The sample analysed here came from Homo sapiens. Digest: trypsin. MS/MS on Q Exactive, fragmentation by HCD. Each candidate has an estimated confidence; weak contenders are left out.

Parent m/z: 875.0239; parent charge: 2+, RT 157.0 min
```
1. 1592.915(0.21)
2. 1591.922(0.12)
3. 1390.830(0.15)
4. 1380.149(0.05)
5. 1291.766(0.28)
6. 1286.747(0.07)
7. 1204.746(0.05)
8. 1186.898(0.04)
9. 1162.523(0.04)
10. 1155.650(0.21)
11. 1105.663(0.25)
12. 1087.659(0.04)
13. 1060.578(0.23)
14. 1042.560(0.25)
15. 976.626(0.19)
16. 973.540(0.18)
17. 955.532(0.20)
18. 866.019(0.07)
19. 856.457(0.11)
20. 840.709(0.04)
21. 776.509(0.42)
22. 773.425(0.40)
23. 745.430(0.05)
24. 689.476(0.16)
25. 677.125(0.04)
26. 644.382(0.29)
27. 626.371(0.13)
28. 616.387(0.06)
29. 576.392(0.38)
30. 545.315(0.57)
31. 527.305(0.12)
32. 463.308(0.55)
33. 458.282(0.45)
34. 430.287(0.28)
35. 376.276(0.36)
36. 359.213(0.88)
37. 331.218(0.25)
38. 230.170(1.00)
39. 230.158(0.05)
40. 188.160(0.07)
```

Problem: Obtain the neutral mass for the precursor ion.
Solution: In daltons, 1748.033, from (m/z − 1.00728) × 2.

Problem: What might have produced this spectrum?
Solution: [TMT6plex]-EVSVETVSILSK[TMT6plex] (confidence 0.99)

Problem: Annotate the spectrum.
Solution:
- 230.170: intact tag
- 331.218: a1
- 359.213: b1
- 376.276: y1
- 430.287: a2
- 458.282: b2
- 463.308: y2
- 527.305: b3-18
- 545.315: b3
- 576.392: y3
- 616.387: a4
- 626.371: b4-18
- 644.382: b4
- 689.476: y4
- 745.430: a5
- 773.425: b5
- 776.509: y5
- 856.457: b6-18
- 866.019: precursor-18^2
- 955.532: b7-18
- 973.540: b7
- 976.626: y7
- 1042.560: b8-18
- 1060.578: b8
- 1087.659: y8-18
- 1105.663: y8
- 1155.650: b9-18
- 1204.746: y9
- 1286.747: b10
- 1291.766: y10
- 1390.830: y11

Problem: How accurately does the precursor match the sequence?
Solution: m/z calculated: 875.0241. Resulting error: -0.3 ppm.

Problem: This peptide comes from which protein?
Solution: A-kinase anchor protein 12 (AKAP12, Q02952), residues 1249 to 1260.